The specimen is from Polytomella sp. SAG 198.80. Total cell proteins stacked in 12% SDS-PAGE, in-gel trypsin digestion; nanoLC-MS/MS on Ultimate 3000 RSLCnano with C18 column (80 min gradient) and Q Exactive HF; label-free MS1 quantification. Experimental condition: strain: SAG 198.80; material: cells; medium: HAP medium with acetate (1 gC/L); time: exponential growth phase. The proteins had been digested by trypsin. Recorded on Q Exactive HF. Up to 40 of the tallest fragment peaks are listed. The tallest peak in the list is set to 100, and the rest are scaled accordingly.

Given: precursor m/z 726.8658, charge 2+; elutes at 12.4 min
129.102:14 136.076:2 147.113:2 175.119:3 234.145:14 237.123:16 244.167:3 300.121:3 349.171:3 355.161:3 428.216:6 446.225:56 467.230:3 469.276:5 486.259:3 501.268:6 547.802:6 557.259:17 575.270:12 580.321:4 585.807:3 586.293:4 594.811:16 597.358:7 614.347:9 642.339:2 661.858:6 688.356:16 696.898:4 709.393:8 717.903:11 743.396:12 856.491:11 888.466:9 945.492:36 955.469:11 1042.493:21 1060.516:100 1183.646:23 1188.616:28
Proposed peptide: TYKN[Deamidated]GSIIEPDSK [98%]
Mass error: +1.8 ppm; Matched intensity: 73%; Bond coverage: 10 of 12; Source protein: Citrate synthase (PPAR00522_LOCUS15355, A0A6U0X887); Measured neutral mass: 1451.717 Da
Identified fragments:
  129.102 y1-18
  136.076 imm. Y
  147.113 y1
  234.145 y2
  237.123 a2
  300.121 PDS internal
  349.171 y3
  428.216 y4-18
  446.225 y4
  557.259 y5-18
  575.270 y5
  585.807 y11-18(2+)
  586.293 y11-17(2+)
  594.811 y11(2+)
  688.356 y6
  888.466 y8
  945.492 y9
  1042.493 y10-18
  1060.516 y10
  1188.616 y11